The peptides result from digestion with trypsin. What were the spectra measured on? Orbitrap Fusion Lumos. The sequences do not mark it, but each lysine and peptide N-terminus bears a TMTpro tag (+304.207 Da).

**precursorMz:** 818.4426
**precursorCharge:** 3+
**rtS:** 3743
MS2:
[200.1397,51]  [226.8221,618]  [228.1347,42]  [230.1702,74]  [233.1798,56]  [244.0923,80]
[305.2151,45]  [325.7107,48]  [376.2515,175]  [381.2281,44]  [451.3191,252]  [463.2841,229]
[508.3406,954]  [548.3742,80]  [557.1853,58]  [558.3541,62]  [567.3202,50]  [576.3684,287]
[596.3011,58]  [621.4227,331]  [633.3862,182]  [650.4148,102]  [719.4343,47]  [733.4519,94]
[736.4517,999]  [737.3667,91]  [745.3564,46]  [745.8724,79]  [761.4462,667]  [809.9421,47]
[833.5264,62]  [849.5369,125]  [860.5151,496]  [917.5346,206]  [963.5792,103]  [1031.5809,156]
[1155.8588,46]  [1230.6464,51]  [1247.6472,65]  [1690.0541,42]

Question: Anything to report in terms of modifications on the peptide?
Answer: Yes. Reportable: deamidation on N15.

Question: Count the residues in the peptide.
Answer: Peptide length = 18 residues.

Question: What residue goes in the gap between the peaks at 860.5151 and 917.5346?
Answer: gap=57.0195; residue=glycine (G); residue mass=57.0215

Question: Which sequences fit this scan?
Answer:
1) ASIGQVGNTDNENIN[Deamidated]LGK (99%)

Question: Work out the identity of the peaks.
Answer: [(200.1397, "int(QV-CO)"), (228.1347, "int(QV)"), (244.0923, "int(NE)"), (305.2151, "intact tag"), (376.2515, "b(1)"), (451.3191, "y(1)"), (463.2841, "b(2)"), (508.3406, "y(2)"), (548.3742, "a(3)"), (558.3541, "b(3)-H2O"), (576.3684, "b(3)"), (621.4227, "y(3)"), (633.3862, "b(4)"), (733.4519, "a(5)"), (736.4517, "y(4)"), (761.4462, "b(5)"), (849.5369, "y(5)"), (860.5151, "b(6)"), (917.5346, "b(7)"), (963.5792, "y(6)"), (1031.5809, "b(8)"), (1247.6472, "b(10)")]

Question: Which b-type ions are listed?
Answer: b1, b2, b3, b4, b5, b6, b7, b8 and b10.